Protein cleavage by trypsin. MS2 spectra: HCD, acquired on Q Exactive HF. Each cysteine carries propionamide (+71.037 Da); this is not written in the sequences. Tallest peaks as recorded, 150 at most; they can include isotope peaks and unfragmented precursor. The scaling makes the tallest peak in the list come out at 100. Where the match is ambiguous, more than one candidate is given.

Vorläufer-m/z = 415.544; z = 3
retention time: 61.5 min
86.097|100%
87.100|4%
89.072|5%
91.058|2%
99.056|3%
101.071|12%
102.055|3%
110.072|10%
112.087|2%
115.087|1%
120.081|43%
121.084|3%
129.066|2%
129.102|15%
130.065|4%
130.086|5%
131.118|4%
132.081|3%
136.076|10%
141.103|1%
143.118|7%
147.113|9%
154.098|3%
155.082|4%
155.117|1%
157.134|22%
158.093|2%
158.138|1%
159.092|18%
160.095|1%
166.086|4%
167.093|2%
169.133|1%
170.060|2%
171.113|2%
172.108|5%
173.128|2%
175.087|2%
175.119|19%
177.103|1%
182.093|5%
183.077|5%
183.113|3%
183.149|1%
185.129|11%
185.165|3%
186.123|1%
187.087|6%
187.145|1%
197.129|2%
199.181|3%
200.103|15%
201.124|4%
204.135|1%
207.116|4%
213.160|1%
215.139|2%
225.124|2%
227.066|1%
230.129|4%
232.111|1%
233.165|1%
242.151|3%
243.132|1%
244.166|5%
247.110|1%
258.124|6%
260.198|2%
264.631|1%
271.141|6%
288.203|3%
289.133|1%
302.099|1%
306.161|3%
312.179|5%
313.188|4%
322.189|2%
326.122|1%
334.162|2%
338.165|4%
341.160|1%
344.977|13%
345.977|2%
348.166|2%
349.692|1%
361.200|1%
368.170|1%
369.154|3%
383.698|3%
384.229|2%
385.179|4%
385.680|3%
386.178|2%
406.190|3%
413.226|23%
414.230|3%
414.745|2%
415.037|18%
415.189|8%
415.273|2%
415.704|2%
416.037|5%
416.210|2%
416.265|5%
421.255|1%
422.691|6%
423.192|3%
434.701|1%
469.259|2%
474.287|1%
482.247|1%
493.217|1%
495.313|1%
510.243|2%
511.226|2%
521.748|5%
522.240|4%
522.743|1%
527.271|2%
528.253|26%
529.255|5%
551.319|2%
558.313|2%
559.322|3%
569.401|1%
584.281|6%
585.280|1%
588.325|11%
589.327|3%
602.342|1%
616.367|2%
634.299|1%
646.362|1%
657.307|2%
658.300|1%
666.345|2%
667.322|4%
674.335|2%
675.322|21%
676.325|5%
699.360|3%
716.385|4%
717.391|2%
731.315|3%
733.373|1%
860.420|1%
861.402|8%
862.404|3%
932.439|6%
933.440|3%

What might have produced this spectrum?
LAQAWFN(deam)THR
Reliability: 99%

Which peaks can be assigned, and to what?
86.097 is imm L/I; 87.100 is imm L/I M+1; 101.071 is imm Q; 110.072 is imm H; 112.087 is imm R-NH3; 120.081 is imm F; 121.084 is imm F M+1; 157.134 is a2; 158.093 is y1-NH3; 158.138 is a2 M+1; 159.092 is imm W; 160.095 is imm W M+1; 172.108 is internal AQ-CO; 175.119 is y1; 185.129 is b2; 200.103 is internal AQ; 207.116 is y3++; 230.129 is internal AW-CO; 258.124 is internal AW; 264.631 is y4++; 271.141 is internal AQA; 312.179 is y2; 313.188 is b3; 338.165 is y5++; 413.226 is y3; 414.230 is y3 M+1; 422.691 is y6-NH3++; 423.192 is y6-NH3++ M+1; 510.243 is y4-H2O; 511.226 is y4-NH3; 521.748 is y8-H2O++; 522.240 is y8-NH3++; 522.743 is y8-NH3++ M+1; 528.253 is y4; 529.255 is y4 M+1; 657.307 is y5-H2O; 658.300 is y5-NH3; 675.322 is y5; 676.325 is y5 M+1; 699.360 is b6-H2O; 861.402 is y6; 862.404 is y6 M+1; 932.439 is y7; 933.440 is y7 M+1

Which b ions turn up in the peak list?
b2 and b3.

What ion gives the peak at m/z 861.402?
m/z 861.402 corresponds to y6, i.e. the last 6 residues (WFNTHR), charge 1+.